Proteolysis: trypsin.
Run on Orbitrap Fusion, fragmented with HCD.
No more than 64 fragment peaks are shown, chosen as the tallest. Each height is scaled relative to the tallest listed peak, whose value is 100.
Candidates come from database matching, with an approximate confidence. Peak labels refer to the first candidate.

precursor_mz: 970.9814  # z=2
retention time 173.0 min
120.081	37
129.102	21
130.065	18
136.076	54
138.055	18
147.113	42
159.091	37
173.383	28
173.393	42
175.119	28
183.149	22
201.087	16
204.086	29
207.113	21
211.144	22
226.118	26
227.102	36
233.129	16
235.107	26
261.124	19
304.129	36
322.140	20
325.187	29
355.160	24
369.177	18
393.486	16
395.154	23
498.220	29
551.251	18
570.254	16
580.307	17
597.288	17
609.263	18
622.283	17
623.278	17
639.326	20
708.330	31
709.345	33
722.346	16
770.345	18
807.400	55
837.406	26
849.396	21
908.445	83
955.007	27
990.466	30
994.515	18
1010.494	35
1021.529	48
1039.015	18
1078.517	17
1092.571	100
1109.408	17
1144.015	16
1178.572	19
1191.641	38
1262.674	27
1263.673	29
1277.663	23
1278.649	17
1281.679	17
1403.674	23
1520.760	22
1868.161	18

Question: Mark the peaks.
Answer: y1 +K (147.113); y5 (580.307); y6 +E (709.345); y7 +Q (837.406); y8 +A (908.445); y9 +L (1021.529); y10 +A (1092.571); y11 +V (1191.641); y12 +A (1262.674); y14 +EE (1520.760); b2 +AY (235.107); b3 +S (322.140); b8 (849.396); y1-H2O (129.102); b3-H2O (304.129); a2 (207.113); imm. F (120.081); imm. Y (136.076); y12 isotope (1263.673)

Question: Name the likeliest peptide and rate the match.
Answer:
1. AYSVEEAVALAQETNFAK [0.99]

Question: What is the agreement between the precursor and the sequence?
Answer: We calculate m/z 970.9836, so the error is -2.3 ppm.

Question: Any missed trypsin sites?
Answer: No, none.